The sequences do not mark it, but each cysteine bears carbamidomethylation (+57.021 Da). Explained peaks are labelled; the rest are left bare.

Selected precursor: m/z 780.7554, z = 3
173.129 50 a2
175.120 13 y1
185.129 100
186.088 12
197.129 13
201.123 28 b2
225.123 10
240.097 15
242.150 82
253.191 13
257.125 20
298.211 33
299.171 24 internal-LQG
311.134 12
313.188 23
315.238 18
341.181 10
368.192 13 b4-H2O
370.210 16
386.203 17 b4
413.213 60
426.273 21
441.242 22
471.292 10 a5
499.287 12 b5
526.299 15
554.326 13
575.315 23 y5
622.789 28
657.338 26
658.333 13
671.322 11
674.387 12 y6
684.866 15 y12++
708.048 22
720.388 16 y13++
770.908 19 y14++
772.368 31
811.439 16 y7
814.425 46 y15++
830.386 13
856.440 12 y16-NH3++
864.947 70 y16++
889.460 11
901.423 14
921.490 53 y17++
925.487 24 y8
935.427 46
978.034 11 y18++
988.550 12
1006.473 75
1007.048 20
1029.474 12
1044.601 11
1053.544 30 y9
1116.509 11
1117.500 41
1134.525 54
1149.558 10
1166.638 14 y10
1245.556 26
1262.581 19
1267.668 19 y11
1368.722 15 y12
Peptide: SLQGLLTSTATTLQNHVSELAR 0.99
Modified residues: none | Formula: C99H170N30O35 | Calculated mass: 2339.2445 Da | Precursor error: -0.0 ppm | Share of listed intensity explained: 36% | Cleavages seen: 16 of 21 | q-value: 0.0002 | From protein: Division abnormally delayed protein (PSYICH_LOCUS6012, A0A9P0CMA2) | Protein's organism: Psylliodes chrysocephalus | Observed mass: 2339.244 Da | Stretches of unproven order: S1-L2, Q3-G4, S18-A21

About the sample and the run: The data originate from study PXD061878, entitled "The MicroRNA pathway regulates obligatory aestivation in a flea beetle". The sample analysed here came from Psylliodes chrysocephalus. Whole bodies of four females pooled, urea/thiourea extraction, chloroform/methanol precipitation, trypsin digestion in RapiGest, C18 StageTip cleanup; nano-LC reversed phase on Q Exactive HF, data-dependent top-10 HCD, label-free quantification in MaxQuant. Recorded for this sample: material: whole body, adult females (pool of 4). Digestion: trypsin. Method used for fragmentation: HCD.